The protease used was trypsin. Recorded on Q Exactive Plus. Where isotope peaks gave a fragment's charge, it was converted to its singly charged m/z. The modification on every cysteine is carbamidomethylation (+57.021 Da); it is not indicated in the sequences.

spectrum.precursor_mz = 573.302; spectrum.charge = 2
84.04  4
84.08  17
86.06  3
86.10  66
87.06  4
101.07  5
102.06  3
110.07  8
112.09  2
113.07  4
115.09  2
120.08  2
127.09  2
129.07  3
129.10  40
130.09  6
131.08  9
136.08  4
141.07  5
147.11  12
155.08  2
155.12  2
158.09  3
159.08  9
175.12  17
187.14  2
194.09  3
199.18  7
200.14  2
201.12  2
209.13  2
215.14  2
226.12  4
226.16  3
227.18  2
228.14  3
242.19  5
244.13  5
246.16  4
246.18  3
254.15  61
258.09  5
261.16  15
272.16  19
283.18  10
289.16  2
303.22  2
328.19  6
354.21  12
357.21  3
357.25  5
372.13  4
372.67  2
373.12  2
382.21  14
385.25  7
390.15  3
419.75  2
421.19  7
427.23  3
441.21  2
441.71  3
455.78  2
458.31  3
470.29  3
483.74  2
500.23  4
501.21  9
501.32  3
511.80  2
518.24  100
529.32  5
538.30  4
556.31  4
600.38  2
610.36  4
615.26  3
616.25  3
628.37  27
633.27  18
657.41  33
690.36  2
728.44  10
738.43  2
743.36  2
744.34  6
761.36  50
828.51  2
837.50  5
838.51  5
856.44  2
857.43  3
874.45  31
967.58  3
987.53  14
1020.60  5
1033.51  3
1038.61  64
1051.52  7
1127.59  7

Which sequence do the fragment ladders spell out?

Precursor m/z 573.302 at 2+ works out to 1144.589 Da neutral mass.

Here is the y series, read from the C-terminus and starting from water plus a proton (19.018):
y1 147.11: +128.09 = K
y2 261.16: +114.05 = N
y3 421.19: +160.03 = C(+57.02)
y4 518.24: +97.05 = P
y5 633.27: +115.03 = D
y6 761.36: +128.09 = K
y7 874.45: +113.09 = L/I
y8 987.53: +113.08 = L/I
What remains between the final y ion and the whole peptide (MH+)? 158.07 = tentatively A + S, or G + T, order unknown

In the b series, reading runs from the N-terminus and begins at a proton (1.007):
b2 159.08: +158.07 = tentatively A + S, or G + T, order unknown
b3 272.16: +113.08 = L/I
b4 385.25: +113.09 = L/I
b6 628.37: +243.12 = tentatively D + K, or G + W, or R + S, order unknown

These steps get as far as <gap 158.07>LLKDPCNK, leaving the gaps open. I and L are not distinguished.

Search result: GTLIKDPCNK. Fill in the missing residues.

The gap of 158.07 is GT, calculated 158.069.
Calculated mass 1144.591 Da; observed 1144.589 Da.

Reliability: 99%
Peak annotations:
mz,ion
518.24,y(4)
86.10,immonium L/I
254.15,b(3)-H2O
761.36,y(6)
129.10,y(1)-H2O
874.45,y(7)
628.37,b(6)
272.16,b(3)
633.27,y(5)
84.08,immonium K-NH3
261.16,y(2)
987.53,y(8)
147.11,y(1)
159.08,b(2)
501.21,y(4)-NH3
131.08,a(2)
199.18,int. LI-CO
385.25,b(4)
421.19,y(3)
744.34,y(6)-NH3
130.09,y(1)-NH3
258.09,int. PC
357.25,a(4)
244.13,y(2)-NH3
141.07,b(2)-H2O
242.19,int. IK
610.36,b(6)-H2O
372.13,int. PCN
87.06,immonium N
857.43,y(7)-NH3
357.21,int. IKD
616.25,y(5)-NH3
615.26,y(5)-H2O
373.12,int. DPC
215.14,int. TL
372.67,y(6)-NH3++
227.18,int. LI
743.36,y(6)-H2O
856.44,y(7)-H2O
187.14,int. TL-CO